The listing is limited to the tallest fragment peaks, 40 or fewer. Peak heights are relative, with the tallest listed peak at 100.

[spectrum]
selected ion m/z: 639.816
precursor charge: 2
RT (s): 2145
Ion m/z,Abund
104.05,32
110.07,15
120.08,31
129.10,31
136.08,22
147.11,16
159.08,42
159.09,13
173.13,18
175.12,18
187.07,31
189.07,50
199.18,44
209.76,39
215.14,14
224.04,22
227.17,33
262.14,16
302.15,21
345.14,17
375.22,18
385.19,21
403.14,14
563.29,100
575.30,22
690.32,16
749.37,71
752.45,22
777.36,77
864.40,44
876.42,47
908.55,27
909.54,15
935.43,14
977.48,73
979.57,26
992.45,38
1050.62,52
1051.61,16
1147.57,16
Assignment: MGITVSDAELDK
P(correct): 0.99
Other possibilities: none in contention
Formula: C53H91N13O21S
Share of listed intensity explained: 37%
Bonds covered: 10 of 11
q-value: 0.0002
Fragment annotation: 104.05 [imm(M)], 129.10 [y1-H2O], 147.11 [y1], 189.07 [b2], 262.14 [y2], 302.15 [b3], 375.22 [y3], 385.19 [b4-H2O], 403.14 [internal SDAE], 575.30 [y5], 690.32 [y6], 777.36 [y7], 876.42 [y8], 977.48 [y9], 1147.57 [y11]
Apparently also in the isolation window: DATGADWPAYGR/2 at m/z 640.29, with 175.12 [y1], 187.07 [b2], 345.14 [b4], 563.29 [y5], 749.37 [y6], 864.40 [y7], 935.43 [y8], 992.45 [y9]

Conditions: The peptides result from digestion with trypsin. Instrument for these spectra: Q Exactive HF.